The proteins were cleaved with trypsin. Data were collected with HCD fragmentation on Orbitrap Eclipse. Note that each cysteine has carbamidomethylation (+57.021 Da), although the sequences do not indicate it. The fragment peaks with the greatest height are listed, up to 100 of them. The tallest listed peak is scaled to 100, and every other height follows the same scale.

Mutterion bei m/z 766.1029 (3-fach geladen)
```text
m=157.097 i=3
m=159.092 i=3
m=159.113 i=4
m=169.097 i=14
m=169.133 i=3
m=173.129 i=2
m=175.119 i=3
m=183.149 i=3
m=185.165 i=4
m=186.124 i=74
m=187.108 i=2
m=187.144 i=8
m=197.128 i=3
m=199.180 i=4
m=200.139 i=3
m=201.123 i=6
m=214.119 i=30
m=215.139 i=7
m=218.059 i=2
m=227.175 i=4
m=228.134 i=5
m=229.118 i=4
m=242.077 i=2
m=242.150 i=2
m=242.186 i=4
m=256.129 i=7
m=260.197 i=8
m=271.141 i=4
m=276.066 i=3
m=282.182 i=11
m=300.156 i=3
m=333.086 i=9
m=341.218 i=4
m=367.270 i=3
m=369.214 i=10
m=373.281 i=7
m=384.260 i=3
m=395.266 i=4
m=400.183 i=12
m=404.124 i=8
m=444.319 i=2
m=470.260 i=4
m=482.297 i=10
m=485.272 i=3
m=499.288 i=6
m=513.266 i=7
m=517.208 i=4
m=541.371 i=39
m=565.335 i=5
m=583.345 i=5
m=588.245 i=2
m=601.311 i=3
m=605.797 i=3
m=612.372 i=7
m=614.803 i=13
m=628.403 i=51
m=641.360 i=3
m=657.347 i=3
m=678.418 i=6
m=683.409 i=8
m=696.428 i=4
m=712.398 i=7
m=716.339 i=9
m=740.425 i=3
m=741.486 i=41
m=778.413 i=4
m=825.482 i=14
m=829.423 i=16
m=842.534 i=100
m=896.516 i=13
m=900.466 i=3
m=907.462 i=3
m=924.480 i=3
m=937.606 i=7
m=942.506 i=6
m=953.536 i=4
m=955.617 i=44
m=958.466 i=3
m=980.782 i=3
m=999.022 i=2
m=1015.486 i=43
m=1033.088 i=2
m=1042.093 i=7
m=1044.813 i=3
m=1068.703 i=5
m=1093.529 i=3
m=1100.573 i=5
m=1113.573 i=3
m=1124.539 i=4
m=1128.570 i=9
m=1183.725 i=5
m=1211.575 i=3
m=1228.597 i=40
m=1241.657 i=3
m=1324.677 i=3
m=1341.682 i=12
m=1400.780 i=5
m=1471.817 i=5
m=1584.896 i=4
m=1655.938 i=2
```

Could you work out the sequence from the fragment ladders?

The precursor sits at m/z 766.1029 with charge 3+, so the neutral mass is 2295.287 Da.

y series, read from the C-terminus, beginning at water plus a proton (19.018):
y2 260.197: +241.179 = a gap consistent with K + L/I
y3 373.281: +113.084 = L/I
y4 444.319: +71.038 = A
y5 541.371: +97.052 = P
y6 628.403: +87.032 = S
y7 741.486: +113.083 = L/I
y8 842.534: +101.048 = T
y9 955.617: +113.083 = L/I
y10 1068.703: +113.086 = L/I
y11 1183.725: +115.022 = D
y13 1400.780: +217.055 = a gap consistent with C(+57.02) + G
y14 1471.817: +71.037 = A
y15 1584.896: +113.079 = L/I
y16 1655.938: +71.042 = A
From: last y ion; to: whole peptide (MH+); difference: 640.36 = residues left unassigned

Stepping through the b ions from the N-terminus, beginning from a proton (1.007):
b2 214.119: +213.112 = a gap consistent with G + R, or N + V
b3 271.141: +57.022 = G
b4 400.183: +129.042 = E
b5 513.266: +113.083 = L/I
b6 641.360: +128.094 = K
b7 712.398: +71.038 = A
b8 825.482: +113.084 = L/I
b9 896.516: +71.034 = A
b10 953.536: +57.020 = G
b11 1113.573: +160.037 = C(+57.02)
b12 1228.597: +115.024 = D
b13 1341.682: +113.085 = L/I

Reading, N- to C-terminus: <213.112>GELKALAGCDLLTLSPAL<241.179> (unresolved stretches are given as masses). I and L are not distinguished.

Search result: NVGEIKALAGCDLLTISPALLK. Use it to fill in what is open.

Gap 213.112 -> NV (213.111)
Gap 241.179 -> LK (241.179)
Whole peptide: calculated 2295.287 Da, measured 2295.287.

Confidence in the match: 99%
Peak annotations: y8 842.53, a2 186.12, y6 628.40, y9 955.62, y7 741.49, b12 1228.60, y5 541.37, b2 214.12, b8 825.48, int PA 169.10, b12++ 614.80, b9 896.52, b13 1341.68, b4 400.18, int PAL 282.18, int ISPA 369.21, int GCD 333.09, int AGCD 404.12, y2 260.20, y3++ 187.14, y20++ 1042.09, y3 373.28, y9-H2O 937.61, b7 712.40, b5 513.27, int LT 215.14, int SPA 256.13, int IS 201.12, y11 1183.73, y10 1068.70, y13 1400.78, y14 1471.82, int LL-CO 199.18, b10 953.54, y2-H2O 242.19, int PALL 395.27, int LL 227.18, b15++ 778.41, y15 1584.90, b3 271.14, int DL 229.12, int LT-H2O 197.13, b11 1113.57, int GEI 300.16, int KALA 384.26, b12-NH3 1211.58, int KA 200.14, int CD 276.07, b6 641.36, int VG 157.10, a5 485.27, b12-H2O++ 605.80, y4 444.32, int LAG 242.15, y20-H2O++ 1033.09, y16 1655.94, int GC 218.06, int IS-CO 173.13